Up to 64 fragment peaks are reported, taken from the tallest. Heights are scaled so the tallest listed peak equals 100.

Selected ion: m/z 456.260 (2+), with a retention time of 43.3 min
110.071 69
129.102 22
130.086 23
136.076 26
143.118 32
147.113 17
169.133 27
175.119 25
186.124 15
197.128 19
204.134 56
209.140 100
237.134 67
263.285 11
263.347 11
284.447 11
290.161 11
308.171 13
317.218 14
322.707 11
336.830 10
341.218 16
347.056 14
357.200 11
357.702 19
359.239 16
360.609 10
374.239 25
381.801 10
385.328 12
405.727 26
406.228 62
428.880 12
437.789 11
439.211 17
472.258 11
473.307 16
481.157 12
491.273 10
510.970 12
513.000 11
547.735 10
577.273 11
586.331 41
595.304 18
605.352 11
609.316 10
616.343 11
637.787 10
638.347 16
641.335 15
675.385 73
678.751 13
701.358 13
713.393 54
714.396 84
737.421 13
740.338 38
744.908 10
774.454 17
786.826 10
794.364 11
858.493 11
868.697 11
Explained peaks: y1 +K at 147.113; y2 +G at 204.134; y3 +L at 317.218; y4 +G at 374.239; y5 +V at 473.307; y7 +AM at 675.385; y8 +V at 774.454; b2 +HV at 237.134; b3 +A at 308.171; b4 +M at 439.211; b6 +VG at 595.304; y1-18 at 129.102; y1-17 at 130.086; y2-18 at 186.124; b3-18 at 290.161; a2 at 209.140; imm. H at 110.071
Proposed sequence: HVAMVGLGK, secure, 99%
Modifications: none; Elemental formula: C40H70N12O10S; Matched intensity: 40%; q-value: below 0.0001; Protein match: Cytosol aminopeptidase domain-containing protein (CHLRE_01g007700v5, A0A2K3E592); Organism: Chlamydomonas reinhardtii; Stretches of unproven order: none

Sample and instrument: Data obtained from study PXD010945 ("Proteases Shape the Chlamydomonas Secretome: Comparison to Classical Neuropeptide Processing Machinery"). Biological source: Chlamydomonas reinhardtii. Conditions of this sample: material: soluble secretome of mating gametes; extract: SDS-PAGE gel slice, tryptic digest. The protease here was trypsin. Mass spectrometer used: Orbitrap Fusion.